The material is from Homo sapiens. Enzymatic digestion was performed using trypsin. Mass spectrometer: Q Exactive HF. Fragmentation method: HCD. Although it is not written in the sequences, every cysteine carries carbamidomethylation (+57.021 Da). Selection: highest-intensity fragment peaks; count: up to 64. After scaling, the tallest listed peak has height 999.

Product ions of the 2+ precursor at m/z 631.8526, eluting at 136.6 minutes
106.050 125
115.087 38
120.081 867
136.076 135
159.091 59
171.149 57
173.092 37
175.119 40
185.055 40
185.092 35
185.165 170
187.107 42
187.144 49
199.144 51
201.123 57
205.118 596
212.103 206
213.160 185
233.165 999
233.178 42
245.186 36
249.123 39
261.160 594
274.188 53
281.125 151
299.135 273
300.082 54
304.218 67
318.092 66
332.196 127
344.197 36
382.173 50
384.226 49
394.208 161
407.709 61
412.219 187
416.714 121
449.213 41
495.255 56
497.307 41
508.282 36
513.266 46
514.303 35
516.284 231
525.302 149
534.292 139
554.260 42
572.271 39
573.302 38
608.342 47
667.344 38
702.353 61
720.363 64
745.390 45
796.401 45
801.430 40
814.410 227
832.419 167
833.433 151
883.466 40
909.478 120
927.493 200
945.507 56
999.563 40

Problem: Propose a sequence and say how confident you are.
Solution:
  FLATTPNSLLVS (almost certain, 99%)

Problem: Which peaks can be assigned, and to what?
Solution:
- y1, 106.050
- y2, 205.118
- b2, 261.160
- b3, 332.196
- b5, 534.292
- b7, 745.390
- b8, 832.419
- b9, 945.507
- y2-18, 187.107
- b5-18, 516.284
- b8-18, 814.410
- b9-18, 927.493
- a2, 233.165
- AT internal, 173.092
- LV-28 internal, 185.165
- SL internal, 201.123
- PN internal, 212.103
- LV internal, 213.160
- PNS-18 internal, 281.125
- PNS internal, 299.135
- PNSL internal, 412.219
- PNSLL internal, 525.302
- F immonium, 120.081

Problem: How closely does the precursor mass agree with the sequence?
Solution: The theoretical m/z is 631.8532, which gives an error of -0.9 ppm.

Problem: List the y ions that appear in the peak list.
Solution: y1 and y2.

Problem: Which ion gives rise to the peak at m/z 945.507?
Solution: The ion b9 accounts for m/z 945.507: the first 9 residues (FLATTPNSL), charge 1+.

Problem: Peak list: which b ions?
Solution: b2, b3, b5, b7, b8 and b9.